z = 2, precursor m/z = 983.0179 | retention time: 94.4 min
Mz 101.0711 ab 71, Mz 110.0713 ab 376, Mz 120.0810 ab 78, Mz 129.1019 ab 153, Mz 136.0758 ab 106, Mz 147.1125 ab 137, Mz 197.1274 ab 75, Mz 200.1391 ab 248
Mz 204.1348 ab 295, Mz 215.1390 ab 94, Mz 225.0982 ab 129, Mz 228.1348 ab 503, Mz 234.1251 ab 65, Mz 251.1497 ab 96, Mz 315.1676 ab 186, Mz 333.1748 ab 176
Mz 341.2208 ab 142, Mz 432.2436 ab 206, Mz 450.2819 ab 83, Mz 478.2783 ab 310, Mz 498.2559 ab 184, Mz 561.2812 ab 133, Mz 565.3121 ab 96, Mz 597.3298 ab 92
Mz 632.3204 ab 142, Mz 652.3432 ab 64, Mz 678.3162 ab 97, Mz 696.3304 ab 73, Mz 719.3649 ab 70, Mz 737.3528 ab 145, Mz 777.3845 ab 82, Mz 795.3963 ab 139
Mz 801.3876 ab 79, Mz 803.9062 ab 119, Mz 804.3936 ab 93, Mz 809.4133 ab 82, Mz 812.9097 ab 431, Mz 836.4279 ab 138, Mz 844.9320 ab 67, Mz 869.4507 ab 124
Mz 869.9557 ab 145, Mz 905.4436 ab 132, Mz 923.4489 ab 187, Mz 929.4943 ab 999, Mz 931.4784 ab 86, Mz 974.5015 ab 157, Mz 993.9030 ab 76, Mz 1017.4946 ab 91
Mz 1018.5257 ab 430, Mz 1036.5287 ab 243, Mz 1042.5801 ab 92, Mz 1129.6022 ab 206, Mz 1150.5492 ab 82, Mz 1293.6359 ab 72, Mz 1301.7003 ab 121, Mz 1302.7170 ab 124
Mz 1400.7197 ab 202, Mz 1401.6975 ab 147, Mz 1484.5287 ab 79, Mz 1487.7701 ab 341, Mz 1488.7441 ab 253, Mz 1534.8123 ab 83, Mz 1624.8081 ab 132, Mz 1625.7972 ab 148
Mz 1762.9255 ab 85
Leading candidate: NIIHSGDVSIPSLAEVEGK
How sure: high
Close rivals: none close
Mods: none
Formula: C85H141N23O30
Calculated mass: 1964.0215 Da
Explained intensity: 74%
Bonds covered: 14 of 18
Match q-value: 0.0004
Peptide ends: one end was not made by the enzyme
Annotated peaks: y9 at 929.4943; b2 at 228.1348; y16++ at 812.9097; b10-H2O at 1018.5257; immonium H at 110.0713; y15 at 1487.7701; b4 at 478.2783; y2 at 204.1348; a2 at 200.1391; b10 at 1036.5287; y11 at 1129.6022; y4 at 432.2436; y14 at 1400.7197; b9 at 923.4489; y3-H2O at 315.1676; internal PSLAE at 498.2559; y3 at 333.1748; parent-NH3++ at 974.5015; y1-H2O at 129.1019; y17++ isotope at 869.9557; b7 at 737.3528; y6 at 632.3204; b3 at 341.2208; b8 at 836.4279; y1 at 147.1125; y5 at 561.2812; b9-H2O at 905.4436; y16 at 1624.8081; internal HS at 225.0982; y17++ at 869.4507; y16-H2O++ at 803.9062; internal IH at 251.1497; b5 at 565.3121; y16-NH3++ at 804.3936; y10 at 1042.5801; a4 at 450.2819

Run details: The digest was prepared with trypsin. MS2 fragmentation method: HCD.